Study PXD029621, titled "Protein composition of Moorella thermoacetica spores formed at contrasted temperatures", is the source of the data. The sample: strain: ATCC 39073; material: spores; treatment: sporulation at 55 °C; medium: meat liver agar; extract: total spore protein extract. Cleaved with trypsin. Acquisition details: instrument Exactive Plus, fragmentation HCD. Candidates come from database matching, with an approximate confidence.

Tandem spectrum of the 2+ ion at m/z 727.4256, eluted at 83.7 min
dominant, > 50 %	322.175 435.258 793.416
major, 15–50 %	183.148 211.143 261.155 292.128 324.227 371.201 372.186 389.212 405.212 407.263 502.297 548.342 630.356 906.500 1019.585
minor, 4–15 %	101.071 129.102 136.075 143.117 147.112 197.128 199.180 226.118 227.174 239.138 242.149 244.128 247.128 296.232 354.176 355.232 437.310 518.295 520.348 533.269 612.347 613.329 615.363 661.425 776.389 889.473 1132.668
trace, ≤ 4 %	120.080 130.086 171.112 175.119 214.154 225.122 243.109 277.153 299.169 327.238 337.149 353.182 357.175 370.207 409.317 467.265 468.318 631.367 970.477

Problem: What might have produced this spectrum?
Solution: (pyro)-QLPLLLYQIQNK [99%]

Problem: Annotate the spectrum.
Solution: 101.071 immonium Q, 129.102 y1-H2O, 130.086 y1-NH3, 136.075 immonium Y, 147.112 y1, 183.148 internal-LP-CO, 197.128 a2, 199.180 internal-LL-CO, 211.143 internal-LP, 214.154 internal-QI-CO, 225.122 b2, 227.174 internal-LL, 242.149 internal-QI, 243.109 internal-QN, 244.128 y2-NH3, 261.155 y2, 277.153 internal-LY, 292.128 internal-YQ, 322.175 b3, 324.227 internal-LPL, 370.207 internal-QIQ, 371.201 y3-H2O, 372.186 y3-NH3, 389.212 y3, 405.212 internal-LYQ, 407.263 a4, 435.258 b4, 437.310 internal-LPLL, 502.297 y4, 518.295 internal-LLYQ, 520.348 a5, 533.269 internal-YQIQ, 548.342 b5, 613.329 y5-NH3, 615.363 y10++, 630.356 y5, 661.425 b6, 776.389 y6-NH3, 793.416 y6, 889.473 y7-NH3, 906.500 y7, 1019.585 y8, 1132.668 y9

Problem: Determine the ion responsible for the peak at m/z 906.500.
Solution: At m/z 906.500: y7, corresponding to the last 7 residues (LYQIQNK), charge 1+.

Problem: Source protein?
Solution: Proline--tRNA ligase (proS, Q2RJN1), residues 127 to 138; number of other genes with the same peptide: 1.

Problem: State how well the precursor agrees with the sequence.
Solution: The deviation from the calculated m/z of 727.4243 is +1.8 ppm.

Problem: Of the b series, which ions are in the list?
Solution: b2, b3, b4, b5 and b6.